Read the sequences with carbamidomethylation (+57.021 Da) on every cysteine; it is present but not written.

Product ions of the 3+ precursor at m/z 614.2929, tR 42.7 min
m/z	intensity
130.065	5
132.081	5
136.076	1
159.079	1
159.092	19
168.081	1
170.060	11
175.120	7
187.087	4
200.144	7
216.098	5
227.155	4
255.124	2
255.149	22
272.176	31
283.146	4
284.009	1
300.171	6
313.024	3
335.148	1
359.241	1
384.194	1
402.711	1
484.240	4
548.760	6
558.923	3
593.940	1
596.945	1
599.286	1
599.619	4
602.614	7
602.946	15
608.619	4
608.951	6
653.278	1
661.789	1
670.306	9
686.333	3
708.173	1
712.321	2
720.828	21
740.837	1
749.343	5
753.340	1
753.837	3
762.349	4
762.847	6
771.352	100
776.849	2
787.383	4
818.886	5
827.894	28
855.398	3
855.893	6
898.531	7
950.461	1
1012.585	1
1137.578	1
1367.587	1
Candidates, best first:
- WLTTNEEYTGRWER [0.99]
PTMs: none | Formula: C82H117N23O26 | Matched intensity: 66% | Precursor neutral mass: 1839.857 Da | Order not shown by the fragments: N5-E6, T9-E13
Peak annotations:
130.065	5	?
132.081	5	?
136.076	1	imm. Y
159.079	1	?
159.092	19	imm. W
168.081	1	?
170.060	11	?
175.120	7	y1
187.087	4	?
200.144	7	?
216.098	5	internal TN
227.155	4	?
255.124	2	?
255.149	22	?
272.176	31	a2
283.146	4	?
284.009	1	?
300.171	6	b2
313.024	3	?
335.148	1	?
359.241	1	?
384.194	1	?
402.711	1	y6^2
484.240	4	y7^2
548.760	6	y8^2
558.923	3	?
593.940	1	?
596.945	1	?
599.286	1	b5-NH3
599.619	4	?
602.614	7	?
602.946	15	?
608.619	4	prec-NH3^3
608.951	6	prec-NH3^3 13C
653.278	1	?
661.789	1	y10-NH3^2
670.306	9	y10^2
686.333	3	y5-NH3
708.173	1	?
712.321	2	y11-NH3^2
720.828	21	y11^2
740.837	1	?
749.343	5	?
753.340	1	?
753.837	3	?
762.349	4	y12-H2O^2
762.847	6	y12-NH3^2
771.352	100	y12^2
776.849	2	?
787.383	4	y6-NH3
818.886	5	y13-H2O^2
827.894	28	y13^2
855.398	3	?
855.893	6	?
898.531	7	?
950.461	1	?
1012.585	1	?
1137.578	1	?
1367.587	1	?

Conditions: The sample analysed here came from Homo sapiens. The proteins were cleaved with trypsin. The fragments were produced by HCD.